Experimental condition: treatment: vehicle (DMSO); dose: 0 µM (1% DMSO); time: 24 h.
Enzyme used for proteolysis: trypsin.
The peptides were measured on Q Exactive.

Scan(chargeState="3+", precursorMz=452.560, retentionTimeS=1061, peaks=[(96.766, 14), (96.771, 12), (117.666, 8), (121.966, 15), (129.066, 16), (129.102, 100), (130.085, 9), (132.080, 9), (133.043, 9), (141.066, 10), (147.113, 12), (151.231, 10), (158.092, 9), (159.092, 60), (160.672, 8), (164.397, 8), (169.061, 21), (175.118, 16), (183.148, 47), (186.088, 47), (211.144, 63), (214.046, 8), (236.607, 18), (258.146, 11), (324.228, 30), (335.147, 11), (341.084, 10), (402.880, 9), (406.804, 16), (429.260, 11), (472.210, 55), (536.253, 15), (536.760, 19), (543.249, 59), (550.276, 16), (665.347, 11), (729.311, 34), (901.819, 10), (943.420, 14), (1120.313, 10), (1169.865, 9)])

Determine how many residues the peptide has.
It has 11 residues.

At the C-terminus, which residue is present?
R (arginine).

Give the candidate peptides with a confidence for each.
* GQVKDVWAHC[Carbamidomethyl]R [very strong, 99%]

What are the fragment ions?
175.12 y1; 335.15 y2; 472.21 y3; 236.61 y3²⁺; 543.25 y4; 729.31 y5; 943.42 y7; 536.25 y8²⁺; 186.09 b2; 169.06 b2-NH3; 158.09 a2; 133.04 immonium C(cam); 159.09 immonium W; 536.76 y8²⁺ iso1

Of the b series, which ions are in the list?
b2.

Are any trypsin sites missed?
1 altogether: after K4.

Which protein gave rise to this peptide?
Secreted phosphoprotein 24 (Spp2, Q62740), residues 118 to 128.

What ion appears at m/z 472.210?
The peak at m/z 472.210 belongs to y3, i.e. the last 3 residues (HCR), charge 1+.